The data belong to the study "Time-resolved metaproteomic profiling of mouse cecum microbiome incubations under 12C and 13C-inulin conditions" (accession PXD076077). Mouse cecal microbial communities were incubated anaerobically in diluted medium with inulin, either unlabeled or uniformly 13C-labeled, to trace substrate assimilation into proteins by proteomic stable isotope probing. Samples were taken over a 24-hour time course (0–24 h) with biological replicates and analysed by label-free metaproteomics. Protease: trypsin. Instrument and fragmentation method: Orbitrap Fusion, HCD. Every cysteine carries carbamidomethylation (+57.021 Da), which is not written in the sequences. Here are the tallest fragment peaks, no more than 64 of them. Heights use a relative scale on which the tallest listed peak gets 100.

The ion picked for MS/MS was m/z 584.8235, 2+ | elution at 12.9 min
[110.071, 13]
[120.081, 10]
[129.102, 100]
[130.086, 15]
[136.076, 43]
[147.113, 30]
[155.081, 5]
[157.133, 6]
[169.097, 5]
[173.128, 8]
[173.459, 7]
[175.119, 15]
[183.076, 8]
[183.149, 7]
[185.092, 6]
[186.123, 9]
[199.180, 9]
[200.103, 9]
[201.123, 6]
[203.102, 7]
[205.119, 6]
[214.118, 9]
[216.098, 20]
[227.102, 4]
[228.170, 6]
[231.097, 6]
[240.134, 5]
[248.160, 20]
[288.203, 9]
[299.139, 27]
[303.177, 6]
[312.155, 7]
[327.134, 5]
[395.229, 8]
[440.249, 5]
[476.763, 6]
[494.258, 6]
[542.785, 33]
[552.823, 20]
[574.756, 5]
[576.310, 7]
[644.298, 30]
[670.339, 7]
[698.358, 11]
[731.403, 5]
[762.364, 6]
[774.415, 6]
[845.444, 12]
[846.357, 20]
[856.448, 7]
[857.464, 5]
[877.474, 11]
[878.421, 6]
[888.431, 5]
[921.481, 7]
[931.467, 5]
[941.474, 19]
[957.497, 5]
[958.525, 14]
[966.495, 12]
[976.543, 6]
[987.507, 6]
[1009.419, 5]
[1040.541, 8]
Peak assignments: 147.113 is y1 +K, 248.160 is y2 +T, 395.229 is y3 +F, 941.474 is y8, 1040.541 is y9 +V, 228.170 is b2 +KV, 774.415 is b7, 921.481 is b8 +F, 129.102 is y1-H2O, 130.086 is y1-NH3, 877.474 is y8-CH4SO, 976.543 is y9-CH4SO, 552.823 is precursor-CH4SO(2+), 576.310 is precursor-NH3(2+), 120.081 is imm F
Potential peptides:
1. KVGM(ox)TQIFTK (confidence 99%)
Mods: oxidation on M4; Elemental formula: C52H89N13O15S; Calculated monoisotopic mass: 1167.6322 Da; Explained intensity: 36%; Backbone bonds with an ion: 5 of 9; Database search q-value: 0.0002